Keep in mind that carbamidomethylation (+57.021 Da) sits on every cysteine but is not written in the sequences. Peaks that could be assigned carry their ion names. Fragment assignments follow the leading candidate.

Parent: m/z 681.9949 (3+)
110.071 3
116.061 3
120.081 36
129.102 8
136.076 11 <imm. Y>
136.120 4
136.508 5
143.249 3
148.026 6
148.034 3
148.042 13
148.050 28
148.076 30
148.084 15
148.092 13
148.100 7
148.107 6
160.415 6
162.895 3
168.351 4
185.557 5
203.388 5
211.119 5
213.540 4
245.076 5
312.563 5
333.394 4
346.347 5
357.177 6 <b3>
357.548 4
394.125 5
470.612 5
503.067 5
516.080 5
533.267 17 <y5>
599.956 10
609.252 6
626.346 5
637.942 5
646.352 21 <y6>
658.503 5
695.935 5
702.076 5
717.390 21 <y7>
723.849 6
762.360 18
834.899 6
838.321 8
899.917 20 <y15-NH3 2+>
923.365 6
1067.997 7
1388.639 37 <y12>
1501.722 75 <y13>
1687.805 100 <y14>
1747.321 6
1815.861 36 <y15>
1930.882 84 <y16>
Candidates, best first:
#1 IDQWLEQYTQAIETAGR plus a sodium ion in place of a proton (+21.982 Da), site not determined 90%
Protein match: Lymphocyte-specific protein 1 (LSP1, P33241)
Observed mass: 2042.963 Da

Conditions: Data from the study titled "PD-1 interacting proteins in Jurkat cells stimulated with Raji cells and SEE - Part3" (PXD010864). The analysed material came from Homo sapiens. The sample: strain: Jurkat T cells with Raji B cells; material: cell lysate; extract: Strep-Tactin affinity purification of PD-1 complexes. The digesting enzyme was trypsin. MS instrument: Orbitrap Fusion Lumos. Processing: isotope clusters collapsed and converted to charge 1; other peaks left as measured.